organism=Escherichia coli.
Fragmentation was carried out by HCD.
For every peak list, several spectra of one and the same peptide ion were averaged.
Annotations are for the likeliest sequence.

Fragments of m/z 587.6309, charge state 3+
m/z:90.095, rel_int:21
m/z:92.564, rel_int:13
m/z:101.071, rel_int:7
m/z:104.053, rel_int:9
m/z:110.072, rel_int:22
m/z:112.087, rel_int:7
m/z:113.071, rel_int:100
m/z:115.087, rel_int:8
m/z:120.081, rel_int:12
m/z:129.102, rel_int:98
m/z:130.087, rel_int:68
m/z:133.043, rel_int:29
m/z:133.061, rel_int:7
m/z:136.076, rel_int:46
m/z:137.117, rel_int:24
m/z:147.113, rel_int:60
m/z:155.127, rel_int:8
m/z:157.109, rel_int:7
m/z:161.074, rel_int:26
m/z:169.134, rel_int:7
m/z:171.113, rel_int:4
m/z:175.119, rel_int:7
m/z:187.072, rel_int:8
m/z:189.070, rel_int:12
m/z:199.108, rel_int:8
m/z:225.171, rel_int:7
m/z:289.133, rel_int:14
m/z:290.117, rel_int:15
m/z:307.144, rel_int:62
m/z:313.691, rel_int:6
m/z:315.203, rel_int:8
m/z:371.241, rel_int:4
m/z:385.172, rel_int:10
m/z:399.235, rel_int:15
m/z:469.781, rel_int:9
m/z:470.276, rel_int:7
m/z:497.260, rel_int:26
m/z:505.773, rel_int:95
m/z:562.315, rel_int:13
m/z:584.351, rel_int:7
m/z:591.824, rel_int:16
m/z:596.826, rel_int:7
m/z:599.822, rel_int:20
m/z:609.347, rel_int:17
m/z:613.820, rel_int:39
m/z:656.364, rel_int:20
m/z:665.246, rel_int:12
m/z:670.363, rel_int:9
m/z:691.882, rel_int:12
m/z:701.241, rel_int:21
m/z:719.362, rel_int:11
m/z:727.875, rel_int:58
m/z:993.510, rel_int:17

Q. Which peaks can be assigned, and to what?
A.
129.102,y1-H2O
505.773,b9++
130.087,y1-NH3
307.144,y2
147.113,y1
727.875,b13++
613.820,b11++
133.043,imm. C(cam)
497.260,b9-NH3++
609.347,b5-NH3
993.510,b9-NH3
290.117,y2-NH3
399.235,b3
289.133,y2-H2O
562.315,b10++
719.362,b13-NH3++
385.172,PTAD internal
670.363,b12++
199.108,PT internal
187.072,AD internal
112.087,imm. R-NH3
470.276,b4
313.691,b5++
371.241,a3
171.113,PT-CO internal

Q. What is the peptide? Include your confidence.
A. RLEARPTADLCIDC[+57.0215]K, probability 99%

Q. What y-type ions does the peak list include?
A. y1 and y2.